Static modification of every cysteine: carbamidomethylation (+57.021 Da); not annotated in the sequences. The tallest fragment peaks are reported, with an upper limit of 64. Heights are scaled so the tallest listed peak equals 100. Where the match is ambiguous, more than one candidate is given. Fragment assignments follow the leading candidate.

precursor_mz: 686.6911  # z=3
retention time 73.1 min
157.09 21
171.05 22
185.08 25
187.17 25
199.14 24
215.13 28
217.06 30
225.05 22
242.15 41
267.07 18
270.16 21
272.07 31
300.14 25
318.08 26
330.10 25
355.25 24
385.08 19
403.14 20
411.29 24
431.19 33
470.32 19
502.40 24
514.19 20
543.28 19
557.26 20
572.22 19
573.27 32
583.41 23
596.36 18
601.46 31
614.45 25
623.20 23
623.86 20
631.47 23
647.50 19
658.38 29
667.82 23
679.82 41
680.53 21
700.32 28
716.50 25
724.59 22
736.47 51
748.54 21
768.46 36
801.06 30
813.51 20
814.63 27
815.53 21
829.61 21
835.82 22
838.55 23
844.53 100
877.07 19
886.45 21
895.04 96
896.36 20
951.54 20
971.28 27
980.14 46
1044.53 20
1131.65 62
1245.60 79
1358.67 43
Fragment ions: 844.53 [y14²⁺]; 895.04 [y15²⁺]; 1245.60 [y10]; 1131.65 [y9]; 736.47 [y12²⁺]; 980.14 [y17²⁺]; 1358.67 [y11]; 242.15 [y2]; 679.82 [y11²⁺]; 768.46 [y6]; 801.06 [y13²⁺]; 700.32 [b7]; 502.40 [y4]; 355.25 [y3]; 631.47 [y5]; 623.20 [y10²⁺]; 270.16 [b3]; 157.09 [b2]; 1044.53 [y8]; 951.54 [y16²⁺]; 813.51 [b8]
Suggested sequence: VGLTSEILNSFEHEFLSK[+8.0142] (99%)
Modified residues: a heavy SILAC label on K18
Molecular formula: C87[13C]6H144N20[15N]2O30
Calculated monoisotopic mass: 2057.0561 Da
Precursor mass error: -2.2 ppm
Matched intensity: 46%
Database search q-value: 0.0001
From protein: DNA polymerase alpha subunit B (POLA2, Q14181)
Residues: 55-72
Taxon: Homo sapiens
Neutral mass: 2057.051 Da

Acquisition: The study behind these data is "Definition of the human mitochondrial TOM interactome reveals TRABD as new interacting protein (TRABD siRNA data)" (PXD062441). The sample was prepared from Homo sapiens. Sample details: strain: HEK293 Flp-In T-REx; material: whole cell lysate; medium: SILAC DMEM high glucose with 10% dialyzed FBS; time: 72 h after siRNA transfection; silac mix: TRABD siRNA versus non-targeting siRNA. The digestion used trypsin. Instrument: Orbitrap Ascend; fragmentation: HCD. Fragment tolerance: 0.5 m/z.